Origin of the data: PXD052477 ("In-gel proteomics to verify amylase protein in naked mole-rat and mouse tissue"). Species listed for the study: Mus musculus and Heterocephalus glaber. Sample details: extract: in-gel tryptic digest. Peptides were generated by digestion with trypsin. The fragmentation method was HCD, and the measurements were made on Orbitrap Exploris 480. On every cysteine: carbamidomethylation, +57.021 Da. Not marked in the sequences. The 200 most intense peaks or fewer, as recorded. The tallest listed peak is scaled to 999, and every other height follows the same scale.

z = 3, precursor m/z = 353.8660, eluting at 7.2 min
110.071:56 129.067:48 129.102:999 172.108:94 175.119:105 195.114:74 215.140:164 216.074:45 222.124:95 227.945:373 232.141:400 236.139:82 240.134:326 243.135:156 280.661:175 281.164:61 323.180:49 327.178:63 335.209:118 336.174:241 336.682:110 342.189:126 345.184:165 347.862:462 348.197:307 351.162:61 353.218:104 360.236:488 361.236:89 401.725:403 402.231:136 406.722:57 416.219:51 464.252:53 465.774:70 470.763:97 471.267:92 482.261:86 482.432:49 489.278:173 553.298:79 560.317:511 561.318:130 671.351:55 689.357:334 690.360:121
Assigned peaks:
175.119: y1 +R
232.141: y2 +G
360.236: y3 +K
489.278: y4 +E
560.317: y5 +A
280.661: y5²⁺
689.357: y6 +E
345.184: y6²⁺
401.725: y7²⁺ +I
465.774: y8²⁺ +K
172.108: y3-NH3²⁺
471.267: y4-H2O
236.139: y4-H2O²⁺
671.351: y6-H2O
336.174: y6-H2O²⁺
240.134: b2-H2O
482.261: b4-H2O
553.298: b5-H2O
347.862: p-H2O³⁺
215.140: int. IE-CO
243.135: int. IE
281.164: y5²⁺ M+1
348.197: p-H2O³⁺ M+1
361.236: y3 M+1
561.318: y5 M+1
690.360: y6 M+1
Proposed peptide: EKIEAEKGR
How sure: secure
Close rivals: none
Mods: none | Molecular formula: C44H78N14O16 | Monoisotopic mass: 1058.5720 Da | Error: +3.9 ppm | Cleavages seen: 8 of 8 | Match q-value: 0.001 | Observed mass: 1058.576 Da | Order taken from the database: none